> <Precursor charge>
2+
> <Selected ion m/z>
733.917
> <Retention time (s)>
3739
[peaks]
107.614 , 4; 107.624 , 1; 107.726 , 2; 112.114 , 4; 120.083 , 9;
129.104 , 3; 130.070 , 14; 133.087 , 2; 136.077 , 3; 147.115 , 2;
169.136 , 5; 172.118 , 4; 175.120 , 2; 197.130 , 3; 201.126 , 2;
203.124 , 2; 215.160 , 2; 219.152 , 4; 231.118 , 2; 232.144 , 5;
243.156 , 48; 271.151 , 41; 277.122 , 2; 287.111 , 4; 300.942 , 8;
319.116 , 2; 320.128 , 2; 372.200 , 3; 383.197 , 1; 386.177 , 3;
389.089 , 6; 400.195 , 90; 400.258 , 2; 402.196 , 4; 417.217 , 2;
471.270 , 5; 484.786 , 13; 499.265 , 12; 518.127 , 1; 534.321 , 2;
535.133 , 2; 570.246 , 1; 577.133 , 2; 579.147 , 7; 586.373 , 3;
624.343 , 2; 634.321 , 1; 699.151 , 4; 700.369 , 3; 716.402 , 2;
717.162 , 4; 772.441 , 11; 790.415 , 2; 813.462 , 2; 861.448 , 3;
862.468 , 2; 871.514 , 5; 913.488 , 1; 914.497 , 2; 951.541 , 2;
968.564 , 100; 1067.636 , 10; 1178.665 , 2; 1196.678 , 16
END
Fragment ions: 112.114 a1; 169.136 int. VP-CO; 175.120 y1; 197.130 int. VP; 232.144 y2; 243.156 a2; 271.151 b2; 372.200 a3; 383.197 int. PVGE; 400.195 b3; 471.270 a4; 484.786 y9++; 499.265 b4; 534.321 y10++; 586.373 y5; 624.343 int. PVGEQL; 772.441 y7; 871.514 y8; 951.541 y9-NH3; 968.564 y9; 1067.636 y10; 1178.665 y11-H2O; 1196.678 y11
Call: [+26.0157]-IMEVPVGEQLIGR
Reliability: probable
Modifications: an acetaldehyde adduct on the N-terminus
Monoisotopic mass: 1465.7963 Da
Intensity explained: 75%
Bonds covered: 8 of 12
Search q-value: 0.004
Precursor neutral mass: 1465.819 Da

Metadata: Conditions of this sample: material: bacterial cells; medium: meat simulation medium; time: exponential growth phase. Peptides were generated by digestion with trypsin. Instrument used: Q Exactive HF-X. Fragmentation used: HCD.